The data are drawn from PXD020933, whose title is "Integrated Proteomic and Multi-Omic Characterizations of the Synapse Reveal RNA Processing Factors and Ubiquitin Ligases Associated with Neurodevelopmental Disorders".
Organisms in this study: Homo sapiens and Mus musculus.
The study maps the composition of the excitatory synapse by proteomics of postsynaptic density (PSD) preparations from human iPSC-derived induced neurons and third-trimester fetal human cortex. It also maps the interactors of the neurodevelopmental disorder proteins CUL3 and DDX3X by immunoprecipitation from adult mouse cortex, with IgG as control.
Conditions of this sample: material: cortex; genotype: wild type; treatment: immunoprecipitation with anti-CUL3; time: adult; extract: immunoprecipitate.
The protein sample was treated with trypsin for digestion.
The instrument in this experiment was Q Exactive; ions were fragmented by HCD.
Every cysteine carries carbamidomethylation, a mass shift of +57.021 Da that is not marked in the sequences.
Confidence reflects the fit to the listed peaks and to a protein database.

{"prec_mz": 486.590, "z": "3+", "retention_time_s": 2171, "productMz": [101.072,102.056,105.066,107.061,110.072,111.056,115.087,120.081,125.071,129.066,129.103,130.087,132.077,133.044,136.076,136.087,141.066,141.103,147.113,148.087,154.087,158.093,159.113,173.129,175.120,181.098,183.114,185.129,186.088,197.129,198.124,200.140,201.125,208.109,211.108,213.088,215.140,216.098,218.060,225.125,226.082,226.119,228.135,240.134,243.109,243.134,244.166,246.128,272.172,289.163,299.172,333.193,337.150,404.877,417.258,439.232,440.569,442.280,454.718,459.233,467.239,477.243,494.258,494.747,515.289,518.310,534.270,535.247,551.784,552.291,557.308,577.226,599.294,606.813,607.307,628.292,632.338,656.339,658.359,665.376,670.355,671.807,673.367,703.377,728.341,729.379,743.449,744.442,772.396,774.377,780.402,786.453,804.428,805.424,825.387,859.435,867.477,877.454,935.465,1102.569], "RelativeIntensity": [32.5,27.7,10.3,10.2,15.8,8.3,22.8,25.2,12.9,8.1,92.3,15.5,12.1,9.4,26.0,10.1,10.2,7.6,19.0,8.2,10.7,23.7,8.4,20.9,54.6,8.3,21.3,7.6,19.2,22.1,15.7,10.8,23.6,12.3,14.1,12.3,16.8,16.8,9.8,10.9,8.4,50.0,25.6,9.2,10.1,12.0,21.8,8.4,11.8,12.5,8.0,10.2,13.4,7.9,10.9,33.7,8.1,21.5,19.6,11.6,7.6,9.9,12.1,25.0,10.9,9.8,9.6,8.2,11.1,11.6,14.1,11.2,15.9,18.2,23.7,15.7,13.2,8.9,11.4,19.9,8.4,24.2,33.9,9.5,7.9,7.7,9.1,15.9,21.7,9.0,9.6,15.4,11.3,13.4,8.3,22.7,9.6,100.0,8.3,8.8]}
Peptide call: LNQPQPDFTKNR (0.99)
PTMs: none; Theoretical neutral mass: 1456.7423 Da; Matched intensity: 31%; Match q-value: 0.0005; Precursor neutral mass: 1456.748 Da; Residues the ladder does not order: L1-N2, P4-Q5
Explained peaks:
m/z 101.072: immonium Q
m/z 120.081: immonium F
m/z 158.093: y1-NH3
m/z 175.120: y1
m/z 200.140: a2
m/z 211.108: b2-NH3
m/z 228.135: b2
m/z 289.163: y2
m/z 333.193: y5++
m/z 417.258: y3
m/z 439.232: y7++
m/z 494.258: y8-H2O++
m/z 494.747: y8-NH3++
m/z 518.310: y4
m/z 551.784: y9++
m/z 552.291: y9++ M+1
m/z 606.813: y10-H2O++
m/z 607.307: y10-NH3++
m/z 665.376: y5
m/z 729.379: precursor++
m/z 780.402: y6
m/z 877.454: y7
m/z 1102.569: y9
Another precursor seems to contribute: KM[Oxidation]EDGVGCLETAEEAKR, charge 4, m/z 485.48; its peaks: b5 577.226, y5 632.338, y6 703.377, y7 804.428